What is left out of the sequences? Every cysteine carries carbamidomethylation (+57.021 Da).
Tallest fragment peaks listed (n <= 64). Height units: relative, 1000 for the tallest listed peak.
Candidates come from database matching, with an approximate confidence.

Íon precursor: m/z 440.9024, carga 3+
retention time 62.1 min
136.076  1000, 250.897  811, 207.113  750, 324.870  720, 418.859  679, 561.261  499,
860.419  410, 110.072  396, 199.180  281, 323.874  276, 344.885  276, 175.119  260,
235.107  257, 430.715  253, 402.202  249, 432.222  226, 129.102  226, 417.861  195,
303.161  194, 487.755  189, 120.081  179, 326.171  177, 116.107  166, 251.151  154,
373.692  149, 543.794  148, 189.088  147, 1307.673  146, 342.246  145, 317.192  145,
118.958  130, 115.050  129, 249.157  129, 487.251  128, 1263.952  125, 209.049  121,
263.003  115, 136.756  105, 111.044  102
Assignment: AYLLGK[+114.0429]EDAAR (prob. 0.99)
Formula: C57H93N17O19; Theoretical neutral mass: 1319.6834 Da; Precursor error: +1.5 ppm; Share of listed intensity explained: 40%; Neutral mass: 1319.685 Da
Peak annotations: 136.076 -> imm(Y), 175.119 -> y1, 207.113 -> a2, 235.107 -> b2, 317.192 -> y3, 402.202 -> y6^2, 430.715 -> y7^2, 432.222 -> y4, 487.251 -> y8^2, 543.794 -> y9^2, 561.261 -> y5, 860.419 -> y7

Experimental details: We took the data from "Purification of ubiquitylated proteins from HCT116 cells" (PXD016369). Organism: Homo sapiens. Recorded for this sample: strain: HCT116; material: cells; health: colon carcinoma; treatment: untreated; dose: 0 M; time: 0 min; extract: di-Gly peptide enrichment of TUBE-captured ubiquitylated proteins. Protease for the digest: trypsin. Run on Q Exactive.